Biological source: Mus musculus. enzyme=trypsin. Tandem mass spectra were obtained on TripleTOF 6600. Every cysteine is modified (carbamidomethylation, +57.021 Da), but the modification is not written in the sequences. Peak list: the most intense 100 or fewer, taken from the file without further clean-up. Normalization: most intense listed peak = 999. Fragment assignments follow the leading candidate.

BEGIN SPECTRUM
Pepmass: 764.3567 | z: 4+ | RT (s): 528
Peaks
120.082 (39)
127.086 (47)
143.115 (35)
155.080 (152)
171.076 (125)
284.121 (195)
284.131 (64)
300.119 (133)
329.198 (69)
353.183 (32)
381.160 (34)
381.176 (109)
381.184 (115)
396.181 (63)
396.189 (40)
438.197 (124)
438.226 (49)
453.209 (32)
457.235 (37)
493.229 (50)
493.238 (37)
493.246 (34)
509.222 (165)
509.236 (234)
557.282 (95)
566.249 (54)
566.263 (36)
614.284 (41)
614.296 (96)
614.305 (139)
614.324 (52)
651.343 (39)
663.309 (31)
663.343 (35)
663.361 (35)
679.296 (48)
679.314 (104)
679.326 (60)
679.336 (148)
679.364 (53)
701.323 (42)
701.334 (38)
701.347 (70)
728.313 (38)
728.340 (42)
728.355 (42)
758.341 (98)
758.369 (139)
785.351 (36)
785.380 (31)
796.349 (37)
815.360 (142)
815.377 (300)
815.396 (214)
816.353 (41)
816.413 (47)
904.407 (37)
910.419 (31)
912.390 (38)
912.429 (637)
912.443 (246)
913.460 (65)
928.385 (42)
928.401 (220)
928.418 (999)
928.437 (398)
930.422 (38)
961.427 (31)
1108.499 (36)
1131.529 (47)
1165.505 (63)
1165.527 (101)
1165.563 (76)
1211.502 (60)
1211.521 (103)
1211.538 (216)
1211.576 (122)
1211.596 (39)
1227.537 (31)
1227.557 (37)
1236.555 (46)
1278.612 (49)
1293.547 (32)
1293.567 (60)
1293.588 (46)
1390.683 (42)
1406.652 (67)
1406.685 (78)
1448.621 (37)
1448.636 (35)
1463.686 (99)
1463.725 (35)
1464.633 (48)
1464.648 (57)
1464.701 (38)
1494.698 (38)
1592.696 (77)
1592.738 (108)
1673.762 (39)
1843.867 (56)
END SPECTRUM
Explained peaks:
120.08,Imm-F
143.12,a2
284.12,int PGE
300.12,int GEP(ox)
329.20,y3
381.18,int P(ox)GPP(ox)
438.20,int P(ox)GPP(ox)G
438.23,b5
453.21,int P(ox)GPQG
509.24,int P(ox)GPP(ox)GA
557.28,y5
614.31,y6
651.34,a8
679.34,b8
701.33,y7
758.37,y8
796.35,y17 2+
815.38,y9
816.35,y18-NH3 2+
910.42,y10-H2O
928.44,y10
1131.53,b13
1211.54,y13
1278.61,b14
1406.69,b15
1463.69,b16
1843.87,b20
First choice: GLP(ox)GPP(ox)GAP(ox)GPQGFQGPPGEPGEP(ox)GGSGPMGPR
Confidence: 20%
Close rivals: GLP(ox)GPP(ox)GAP(ox)GPQGFQGPPGEP(ox)GEPGGSGPMGPR (confidence 10%)
Neutral mass: 3053.398 Da